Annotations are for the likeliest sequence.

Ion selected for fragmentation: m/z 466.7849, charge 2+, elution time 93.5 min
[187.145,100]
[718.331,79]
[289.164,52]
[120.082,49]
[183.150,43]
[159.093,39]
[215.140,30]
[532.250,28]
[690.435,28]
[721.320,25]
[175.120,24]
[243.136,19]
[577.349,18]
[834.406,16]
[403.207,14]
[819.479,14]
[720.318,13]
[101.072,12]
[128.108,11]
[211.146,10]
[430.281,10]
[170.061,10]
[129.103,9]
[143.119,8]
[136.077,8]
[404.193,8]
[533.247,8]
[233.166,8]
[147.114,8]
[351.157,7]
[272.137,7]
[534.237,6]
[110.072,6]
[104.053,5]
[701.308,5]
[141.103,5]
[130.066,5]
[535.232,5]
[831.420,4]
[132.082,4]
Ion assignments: imm F 120.082 | y1 175.120 | a2 215.140 | b2 243.136 | y4 430.281 | y5 577.349 | y6 690.435 | y7 819.479
Assignment: IEIFGVVR
Estimated confidence: very strong, 99%
Modifications: none; Elemental formula: C44H73N11O11; Precursor mass error: +6.6 ppm; Intensity explained: 25%; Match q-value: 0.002; Measured neutral mass: 931.555 Da; Order not fixed by the main ion series: G5-V7

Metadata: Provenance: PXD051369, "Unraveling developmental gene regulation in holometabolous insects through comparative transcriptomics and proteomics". The sample was sourced from Bombyx mori. Experimental condition: material: whole animal; time: egg, freshly laid (white); stage: egg. The sample was digested using trypsin. Instrument: Orbitrap Exploris 480, HCD.